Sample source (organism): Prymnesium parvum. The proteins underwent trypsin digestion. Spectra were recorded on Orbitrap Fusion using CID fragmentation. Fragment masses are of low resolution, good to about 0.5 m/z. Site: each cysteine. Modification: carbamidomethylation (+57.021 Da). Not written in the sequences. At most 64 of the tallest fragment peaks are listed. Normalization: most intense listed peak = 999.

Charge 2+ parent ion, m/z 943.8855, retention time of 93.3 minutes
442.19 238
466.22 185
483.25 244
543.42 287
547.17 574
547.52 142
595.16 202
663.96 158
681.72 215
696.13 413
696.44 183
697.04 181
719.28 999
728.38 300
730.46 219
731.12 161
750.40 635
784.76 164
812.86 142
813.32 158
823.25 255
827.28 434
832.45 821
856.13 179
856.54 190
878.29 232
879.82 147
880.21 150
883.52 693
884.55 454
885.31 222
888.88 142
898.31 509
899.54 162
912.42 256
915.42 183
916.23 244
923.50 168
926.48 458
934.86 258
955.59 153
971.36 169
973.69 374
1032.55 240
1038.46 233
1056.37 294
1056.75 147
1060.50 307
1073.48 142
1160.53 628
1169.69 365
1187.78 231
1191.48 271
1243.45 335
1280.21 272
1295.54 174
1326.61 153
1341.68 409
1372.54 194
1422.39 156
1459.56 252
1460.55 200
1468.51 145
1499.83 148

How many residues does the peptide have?
16 residues long.

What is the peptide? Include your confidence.
#1 GALWSEDTEAMTECMR, 0.99

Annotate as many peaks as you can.
y3 (466.22), y4 (595.16), y5 (696.13), y6 (827.28), y7 (898.31), y10 (1243.45), y11 (1372.54), y12 (1459.56), y12^2+ (730.46), y13^2+ (823.25), y14^2+ (879.82), y15^2+ (915.42), b10 (1060.50), b11 (1191.48), b9-H2O (971.36), parent-H2O^2+ (934.86), y12 13C (1460.55)

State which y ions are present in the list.
y3, y4, y5, y6, y7, y10, y11, y12, y13, y14 and y15.

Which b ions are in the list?
b10 and b11.